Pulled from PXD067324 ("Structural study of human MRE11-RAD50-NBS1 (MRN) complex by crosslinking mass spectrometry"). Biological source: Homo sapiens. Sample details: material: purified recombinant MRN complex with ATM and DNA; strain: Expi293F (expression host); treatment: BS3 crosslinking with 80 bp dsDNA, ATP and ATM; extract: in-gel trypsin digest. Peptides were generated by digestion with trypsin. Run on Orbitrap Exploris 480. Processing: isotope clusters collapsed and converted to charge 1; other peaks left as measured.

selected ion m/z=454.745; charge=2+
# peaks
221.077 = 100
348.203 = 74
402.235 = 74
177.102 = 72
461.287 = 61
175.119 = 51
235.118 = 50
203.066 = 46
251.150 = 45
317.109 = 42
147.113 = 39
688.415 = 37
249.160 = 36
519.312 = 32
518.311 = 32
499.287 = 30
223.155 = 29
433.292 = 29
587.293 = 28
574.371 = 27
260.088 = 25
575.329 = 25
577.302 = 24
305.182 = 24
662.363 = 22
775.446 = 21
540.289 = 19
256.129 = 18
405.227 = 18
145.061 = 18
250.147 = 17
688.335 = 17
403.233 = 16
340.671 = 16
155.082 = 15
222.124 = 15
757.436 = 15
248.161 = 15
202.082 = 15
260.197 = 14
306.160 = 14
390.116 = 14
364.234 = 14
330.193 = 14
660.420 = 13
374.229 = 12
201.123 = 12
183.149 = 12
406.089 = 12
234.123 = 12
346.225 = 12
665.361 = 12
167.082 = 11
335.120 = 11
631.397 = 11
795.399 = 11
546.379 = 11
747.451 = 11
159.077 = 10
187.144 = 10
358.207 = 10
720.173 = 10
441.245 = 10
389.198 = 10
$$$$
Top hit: LPHIIGGSD
Posterior probability: 99%
Monoisotopic mass: 907.4763 Da
Matched intensity: 43%
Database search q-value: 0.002
Source protein: Nibrin (NBN, O60934)
Location: 699-707
Protein's organism: Homo sapiens
Precursor neutral mass: 907.475 Da
Order not fixed by the main ion series: P2-H3
Fragment ions:
m/z 183.15: a2
m/z 202.08: int(GGS)
m/z 203.07: y2-18
m/z 221.08: y2
m/z 260.09: y3-18
m/z 317.11: y4-18
m/z 330.19: b3-18
m/z 335.12: y4
m/z 340.67: y7-18(2+)
m/z 348.20: b3
m/z 364.23: int(HII)
m/z 389.20: y8-18(2+)
m/z 433.29: a4
m/z 461.29: b4
m/z 518.31: int(PHIIG)
m/z 546.38: a5
m/z 574.37: b5
m/z 575.33: int(PHIIGG)
m/z 631.40: b6
m/z 660.42: a7
m/z 688.42: b7
m/z 747.45: a8
m/z 757.44: b8-18
m/z 775.45: b8
m/z 795.40: y8